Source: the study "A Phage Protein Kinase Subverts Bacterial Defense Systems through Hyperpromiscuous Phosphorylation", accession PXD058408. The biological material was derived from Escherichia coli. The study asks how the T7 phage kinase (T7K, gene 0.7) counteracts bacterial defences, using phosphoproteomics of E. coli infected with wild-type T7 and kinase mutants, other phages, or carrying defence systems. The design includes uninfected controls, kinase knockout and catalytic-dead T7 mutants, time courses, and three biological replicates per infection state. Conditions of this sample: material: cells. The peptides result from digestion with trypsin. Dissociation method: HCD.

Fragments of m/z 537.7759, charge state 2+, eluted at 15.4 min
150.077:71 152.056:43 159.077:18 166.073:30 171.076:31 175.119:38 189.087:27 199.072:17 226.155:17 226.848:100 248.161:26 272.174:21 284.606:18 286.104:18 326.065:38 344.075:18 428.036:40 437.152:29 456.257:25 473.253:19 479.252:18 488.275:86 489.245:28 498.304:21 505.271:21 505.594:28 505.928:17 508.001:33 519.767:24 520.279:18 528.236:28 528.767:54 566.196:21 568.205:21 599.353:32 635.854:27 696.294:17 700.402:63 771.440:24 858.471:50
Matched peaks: 248.16: y2, 498.30: y4, 599.35: y5, 700.40: y6, 771.44: y7, 858.47: y8, 473.25: y9^2, 199.07: b2-18, 286.10: b3-18, 696.29: b7-18, 189.09: a2, 528.77: parent-18^2
Leading candidate: ESSATTHITK, 0.99
Elemental formula: C44H75N13O18
Calculated mass: 1073.5353 Da
Source protein: Murein DD-endopeptidase MepH (mepH, P76190)
Protein positions: 33-42
Taxon: Escherichia coli
Precursor neutral mass: 1073.537 Da